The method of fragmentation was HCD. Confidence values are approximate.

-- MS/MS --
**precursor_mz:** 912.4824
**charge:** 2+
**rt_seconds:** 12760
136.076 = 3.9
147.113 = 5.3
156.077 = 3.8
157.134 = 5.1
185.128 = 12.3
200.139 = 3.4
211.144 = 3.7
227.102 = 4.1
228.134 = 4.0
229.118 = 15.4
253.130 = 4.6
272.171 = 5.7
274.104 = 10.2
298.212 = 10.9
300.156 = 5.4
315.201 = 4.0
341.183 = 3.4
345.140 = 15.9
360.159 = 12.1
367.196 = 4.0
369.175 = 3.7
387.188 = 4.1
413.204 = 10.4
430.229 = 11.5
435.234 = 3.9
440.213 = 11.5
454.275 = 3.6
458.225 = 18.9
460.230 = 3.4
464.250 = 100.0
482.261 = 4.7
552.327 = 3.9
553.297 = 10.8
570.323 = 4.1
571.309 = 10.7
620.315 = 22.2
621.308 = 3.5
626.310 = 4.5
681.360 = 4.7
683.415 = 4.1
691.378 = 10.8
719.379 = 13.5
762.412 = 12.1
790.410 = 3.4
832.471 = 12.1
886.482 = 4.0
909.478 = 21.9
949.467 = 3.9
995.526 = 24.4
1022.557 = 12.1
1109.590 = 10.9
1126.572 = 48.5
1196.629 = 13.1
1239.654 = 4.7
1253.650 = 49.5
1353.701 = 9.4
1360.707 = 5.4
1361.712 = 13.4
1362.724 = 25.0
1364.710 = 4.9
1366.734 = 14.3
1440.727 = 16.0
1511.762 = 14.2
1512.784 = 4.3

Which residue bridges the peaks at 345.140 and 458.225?
A gap of 113.085 fits leucine or isoleucine (L/I), residue mass 113.084.

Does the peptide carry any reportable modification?
No, none to report.

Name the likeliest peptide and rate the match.
ASADLLGSSLFANIPGYK - 99%

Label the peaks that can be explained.
  136.08 immonium Y
  147.11 y1+
  200.14 NI-CO internal
  211.14 IP internal
  228.13 NI internal
  229.12 DL internal
  274.10 SAD internal
  300.16 ADL internal
  345.14 b4+
  367.20 y3+
  387.19 SADL internal
  430.23 a5+
  440.21 b5-H2O+
  458.23 b5+
  464.25 y4+
  553.30 b6-H2O+
  571.31 b6+
  691.38 y6+
  762.41 y7+
  909.48 y8+
  1022.56 y9+
  1109.59 y10+
  1196.63 y11+
  1253.65 y12+
  1360.71 b14+
  1366.73 y13+
  1440.73 b15-NH3+

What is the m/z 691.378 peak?
m/z 691.378 is due to y6+, that is, the last 6 residues (NIPGYK), charge 1+.

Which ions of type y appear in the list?
y1, y3, y4, y6, y7, y8, y9, y10, y11, y12 and y13.

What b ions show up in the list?
b4, b5, b6 and b14.